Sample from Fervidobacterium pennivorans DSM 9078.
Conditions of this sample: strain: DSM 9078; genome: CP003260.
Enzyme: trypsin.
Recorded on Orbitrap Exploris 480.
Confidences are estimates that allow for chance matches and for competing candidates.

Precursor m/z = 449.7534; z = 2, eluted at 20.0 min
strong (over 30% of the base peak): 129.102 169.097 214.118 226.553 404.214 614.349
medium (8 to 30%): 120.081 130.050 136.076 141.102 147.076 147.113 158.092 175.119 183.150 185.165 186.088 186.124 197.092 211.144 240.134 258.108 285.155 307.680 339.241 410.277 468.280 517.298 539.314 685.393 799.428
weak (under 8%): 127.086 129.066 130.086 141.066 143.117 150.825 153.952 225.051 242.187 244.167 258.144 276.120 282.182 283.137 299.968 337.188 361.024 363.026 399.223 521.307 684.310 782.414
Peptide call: VNAPLKEQ
Assignment confidence: almost certain, 99%
Chemical formula: C39H67N11O13
Error: +0.3 ppm
Share of listed intensity explained: 68%
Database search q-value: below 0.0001
Taxon: Fervidobacterium pennivorans
Measured neutral mass: 897.492 Da
Termini: one end was not made by the enzyme
Order not fixed by the main ion series: none
Labelled peaks: y1 (147.076); y2 (276.120); y3 (404.214); y4 (517.298); y5 (614.349); y5^2 (307.680); y6 (685.393); y7 (799.428); b2 (214.118); b3 (285.155); y1-H2O (129.066); y1-NH3 (130.050); y2-H2O (258.108); y7-NH3 (782.414); b2-NH3 (197.092); a2 (186.124); AP-CO internal (141.102); NA-CO internal (158.092); AP internal (169.097); PL-CO internal (183.150); NA internal (186.088); PL internal (211.144); KE-H2O internal (240.134); LK internal (242.187); KE internal (258.144); APL internal (282.182); PLK internal (339.241); APLK internal (410.277); PLKE internal (468.280)